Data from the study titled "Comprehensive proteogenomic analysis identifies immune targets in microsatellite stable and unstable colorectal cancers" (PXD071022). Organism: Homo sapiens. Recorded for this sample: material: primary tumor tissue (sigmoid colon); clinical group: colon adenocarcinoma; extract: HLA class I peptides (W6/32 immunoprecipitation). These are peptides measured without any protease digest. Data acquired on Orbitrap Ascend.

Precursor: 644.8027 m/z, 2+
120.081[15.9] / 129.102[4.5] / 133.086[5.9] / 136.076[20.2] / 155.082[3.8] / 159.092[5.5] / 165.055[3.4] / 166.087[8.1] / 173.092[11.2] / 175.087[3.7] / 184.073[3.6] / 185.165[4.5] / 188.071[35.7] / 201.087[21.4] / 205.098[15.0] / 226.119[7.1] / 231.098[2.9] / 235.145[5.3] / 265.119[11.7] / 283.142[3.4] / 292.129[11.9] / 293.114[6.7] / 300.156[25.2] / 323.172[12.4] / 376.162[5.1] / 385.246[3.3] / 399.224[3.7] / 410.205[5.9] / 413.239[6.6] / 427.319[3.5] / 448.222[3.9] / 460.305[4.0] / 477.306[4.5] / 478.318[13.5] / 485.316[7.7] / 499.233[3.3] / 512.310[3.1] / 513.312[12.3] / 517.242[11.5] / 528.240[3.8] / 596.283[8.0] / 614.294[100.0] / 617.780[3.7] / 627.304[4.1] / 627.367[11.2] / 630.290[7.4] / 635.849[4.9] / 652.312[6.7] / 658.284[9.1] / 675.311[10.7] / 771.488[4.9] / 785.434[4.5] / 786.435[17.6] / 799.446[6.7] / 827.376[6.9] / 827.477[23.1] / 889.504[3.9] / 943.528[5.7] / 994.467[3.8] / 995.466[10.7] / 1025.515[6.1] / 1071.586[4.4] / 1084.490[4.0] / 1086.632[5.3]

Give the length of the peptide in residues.
It contains 11 residues.

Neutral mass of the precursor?
In daltons, 1287.591, from (m/z − 1.00728) × 2.

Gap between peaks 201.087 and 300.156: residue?
Measured gap 99.069 versus residue mass 99.068: a match to valine (V).

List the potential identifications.
1. AEVNNFPPQSW 0.99

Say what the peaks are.
614.294 [y5]; 300.156 [b3]; 201.087 [b2]; 120.081 [imm(F)]; 205.098 [y1]; 323.172 [internal PPQ]; 292.129 [y2]; 517.242 [y4]; 173.092 [a2]; 675.311 [b6]; 658.284 [b6-17]; 596.283 [y5-18]; 226.119 [internal PQ]; 410.205 [internal PPQS]; 159.092 [imm(W)]; 376.162 [internal NNF]; 528.240 [b5]; 499.233 [y4-18]

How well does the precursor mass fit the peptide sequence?
Expected m/z 644.8015; deviation +1.9 ppm.

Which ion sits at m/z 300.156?
That peak, m/z 300.156, is b3: the first 3 residues (AEV), charge 1+.

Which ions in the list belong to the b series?
b2, b3, b5 and b6.